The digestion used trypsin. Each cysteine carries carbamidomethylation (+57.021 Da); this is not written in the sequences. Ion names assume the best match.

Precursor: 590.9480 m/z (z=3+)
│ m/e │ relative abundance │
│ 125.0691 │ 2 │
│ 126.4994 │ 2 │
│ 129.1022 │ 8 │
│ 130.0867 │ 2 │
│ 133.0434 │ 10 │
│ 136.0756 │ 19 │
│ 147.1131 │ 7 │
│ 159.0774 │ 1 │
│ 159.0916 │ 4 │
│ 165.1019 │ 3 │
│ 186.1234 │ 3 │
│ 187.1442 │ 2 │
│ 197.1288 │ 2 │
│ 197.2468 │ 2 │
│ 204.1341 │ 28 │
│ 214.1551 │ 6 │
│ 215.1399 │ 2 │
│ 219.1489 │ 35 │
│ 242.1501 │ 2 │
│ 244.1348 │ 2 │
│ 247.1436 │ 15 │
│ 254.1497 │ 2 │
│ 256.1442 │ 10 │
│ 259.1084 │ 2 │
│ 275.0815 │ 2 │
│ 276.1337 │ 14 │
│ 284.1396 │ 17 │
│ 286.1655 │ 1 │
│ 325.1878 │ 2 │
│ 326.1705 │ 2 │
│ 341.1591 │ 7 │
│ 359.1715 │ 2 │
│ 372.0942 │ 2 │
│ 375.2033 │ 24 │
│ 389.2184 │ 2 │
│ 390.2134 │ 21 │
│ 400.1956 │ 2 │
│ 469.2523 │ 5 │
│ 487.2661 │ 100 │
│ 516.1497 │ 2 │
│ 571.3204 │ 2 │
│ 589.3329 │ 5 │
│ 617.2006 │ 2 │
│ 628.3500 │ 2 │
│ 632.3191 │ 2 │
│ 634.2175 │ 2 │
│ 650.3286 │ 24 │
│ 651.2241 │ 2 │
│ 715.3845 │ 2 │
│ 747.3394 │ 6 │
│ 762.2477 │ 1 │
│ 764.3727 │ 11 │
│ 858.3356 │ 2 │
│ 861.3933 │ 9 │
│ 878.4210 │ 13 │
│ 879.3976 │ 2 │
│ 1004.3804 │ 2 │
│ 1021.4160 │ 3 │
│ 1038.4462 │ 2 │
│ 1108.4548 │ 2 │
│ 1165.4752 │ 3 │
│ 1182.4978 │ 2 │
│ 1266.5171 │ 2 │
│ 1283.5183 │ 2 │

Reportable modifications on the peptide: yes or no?
Modifications to report: none.

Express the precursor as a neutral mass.
Taking the proton mass 1.00728 off the m/z and then multiplying by 3 gives 1769.822 Da.

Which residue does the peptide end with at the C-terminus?
K (lysine).

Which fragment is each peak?
147.1131  y1 +K
204.1341  y2 +G
390.2134  y3 +W
487.2661  y4 +P
244.1348  y4++
650.3286  y5 +Y
764.3727  y6 +N
878.4210  y7 +N
1038.4462  y8 +C
1182.4978  y10 +GS
247.1436  b2 +VF
375.2033  b3 +Q
589.3329  b5 +LT
129.1022  y1-H2O
130.0867  y1-NH3
186.1234  y2-H2O
469.2523  y4-H2O
747.3394  y6-NH3
861.3933  y7-NH3
1021.4160  y8-NH3
1108.4548  y9-NH3
1165.4752  y10-NH3
1266.5171  y11-NH3
571.3204  b5-H2O
628.3500  b6-H2O
219.1489  a2
159.0774  int(TG)
187.1442  int(LT-CO)
197.1288  int(LT-H2O)
214.1551  int(QL-CO)
215.1399  int(LT)
242.1501  int(QL)
256.1442  int(PW-CO)
275.0815  int(CN)
276.1337  int(FQ)
284.1396  int(PW)
341.1591  int(PWG)
389.2184  int(FQL)
133.0434  C(cam) immonium
136.0756  Y immonium
159.0916  W immonium

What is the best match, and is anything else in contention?
  VFQLTGSCNNYPWGK	confident, 99%

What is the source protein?
Mannose-6-phosphate isomerase (SMACR_09165, A0A8S8ZWY9), residues 9 to 23.

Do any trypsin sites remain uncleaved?
No site was missed.

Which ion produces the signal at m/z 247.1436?
Peak m/z 247.1436 -> b2: the first 2 residues (VF), charge 1+.

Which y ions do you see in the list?
y1, y2, y3, y4, y5, y6, y7, y8 and y10.